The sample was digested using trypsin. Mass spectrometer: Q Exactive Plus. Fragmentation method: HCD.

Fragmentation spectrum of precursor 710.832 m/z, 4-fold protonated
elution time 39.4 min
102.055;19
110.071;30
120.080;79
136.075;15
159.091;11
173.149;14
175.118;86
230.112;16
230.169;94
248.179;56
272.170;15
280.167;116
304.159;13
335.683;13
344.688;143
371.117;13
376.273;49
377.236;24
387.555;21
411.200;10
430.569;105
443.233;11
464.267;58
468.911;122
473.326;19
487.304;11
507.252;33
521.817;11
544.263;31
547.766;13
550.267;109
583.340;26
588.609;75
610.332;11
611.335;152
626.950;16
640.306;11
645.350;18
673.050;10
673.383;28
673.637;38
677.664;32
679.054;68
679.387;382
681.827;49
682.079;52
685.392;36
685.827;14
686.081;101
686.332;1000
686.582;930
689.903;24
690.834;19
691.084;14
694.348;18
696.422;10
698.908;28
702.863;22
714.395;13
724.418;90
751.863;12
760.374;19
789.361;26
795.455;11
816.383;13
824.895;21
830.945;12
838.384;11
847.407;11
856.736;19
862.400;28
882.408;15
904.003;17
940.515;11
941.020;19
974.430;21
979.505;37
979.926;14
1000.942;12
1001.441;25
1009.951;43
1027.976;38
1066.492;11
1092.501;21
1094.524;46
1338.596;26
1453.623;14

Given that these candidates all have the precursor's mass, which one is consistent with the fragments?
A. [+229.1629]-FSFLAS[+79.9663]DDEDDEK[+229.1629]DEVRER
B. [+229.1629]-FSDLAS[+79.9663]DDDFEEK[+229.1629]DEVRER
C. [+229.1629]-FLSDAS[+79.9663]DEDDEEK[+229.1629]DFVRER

A, namely [+229.1629]-FSFLAS[+79.9663]DDEDDEK[+229.1629]DEVRER. Matched b and y ions by option: 21 for A, 9 for B and 4 for C.

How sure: very strong, 99%
Fragment assignments: 102.055 = immonium E; 120.080 = immonium F; 175.118 = y1; 230.169 = cleaved tag; 280.167 = y4++; 304.159 = y2; 335.683 = y5-H2O++; 344.688 = y5++; 377.236 = b1; 387.555 = y7+++; 430.569 = y8+++; 443.233 = y3-NH3; 464.267 = b2; 468.911 = y9+++; 487.304 = internal EK[+229.1629]; 507.252 = y10+++; 550.267 = y11+++; 583.340 = a3; 588.609 = y12+++; 611.335 = b3; 626.950 = y13+++; 645.350 = y8++; 686.332 = precursor-H3PO4++++; 686.582 = precursor-H3PO4++++ 13C; 694.348 = y9-NH3++; 696.422 = a4; 702.863 = y9++; 724.418 = b4; 751.863 = y10-NH3++; 760.374 = y10++; 795.455 = b5; 816.383 = y11-NH3++; 824.895 = y11++; 882.408 = y12++; 974.430 = y14-H3PO4++; 979.505 = b7-H3PO4; 1009.951 = y15-H3PO4++; 1027.976 = b14-H3PO4++; 1066.492 = y16-H3PO4++; 1092.501 = b15-H3PO4++; 1094.524 = b8-H3PO4; 1338.596 = b10-H3PO4; 1453.623 = b11-H3PO4